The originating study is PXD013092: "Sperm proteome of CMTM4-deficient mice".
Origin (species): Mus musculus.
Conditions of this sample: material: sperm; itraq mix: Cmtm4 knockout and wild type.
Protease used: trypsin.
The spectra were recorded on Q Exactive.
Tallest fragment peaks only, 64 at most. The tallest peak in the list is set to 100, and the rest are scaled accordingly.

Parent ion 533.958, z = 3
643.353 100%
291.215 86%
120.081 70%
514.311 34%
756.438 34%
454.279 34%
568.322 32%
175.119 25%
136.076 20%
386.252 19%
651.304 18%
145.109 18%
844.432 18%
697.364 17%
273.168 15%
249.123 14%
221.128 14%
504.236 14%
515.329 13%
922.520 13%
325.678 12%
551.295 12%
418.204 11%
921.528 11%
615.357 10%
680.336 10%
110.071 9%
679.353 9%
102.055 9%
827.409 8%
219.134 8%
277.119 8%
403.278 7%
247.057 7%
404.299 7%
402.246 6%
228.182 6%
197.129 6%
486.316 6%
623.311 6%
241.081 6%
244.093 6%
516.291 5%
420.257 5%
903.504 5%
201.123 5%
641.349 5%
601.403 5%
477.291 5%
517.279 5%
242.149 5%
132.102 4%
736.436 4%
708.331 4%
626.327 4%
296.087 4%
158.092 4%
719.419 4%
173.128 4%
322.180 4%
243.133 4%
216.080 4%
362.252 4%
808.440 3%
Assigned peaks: immonium E at 102.055; immonium F at 120.081; immonium Y at 136.076; tag ion at 145.109; internal-LQ at 242.149; internal-EI at 243.133; internal-EN at 244.093; internal-FE-CO at 249.123; b1+ at 273.168; internal-FE at 277.119; y1+ at 291.215; b2+ at 386.252; y2+ at 454.279; a3+ at 486.316; b3+ at 514.311; y3-NH3+ at 551.295; y3+ at 568.322; a4+ at 615.357; b4-NH3+ at 626.327; b4+ at 643.353; y4-H2O+ at 679.353; y4-NH3+ at 680.336; y4+ at 697.364; b5+ at 756.438; y5-NH3+ at 827.409; y5+ at 844.432; b6+ at 903.504
Assignment: [iTRAQ4plex]-QLQEIFENYK[iTRAQ4plex]
Estimated probability: 0.99
Bonds covered: 9 of 9
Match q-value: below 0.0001
From protein: Nucleoprotein TPR (Tpr, F6ZDS4)
Position in protein: 748-757
Organism: Mus musculus
Order not shown by the fragments: none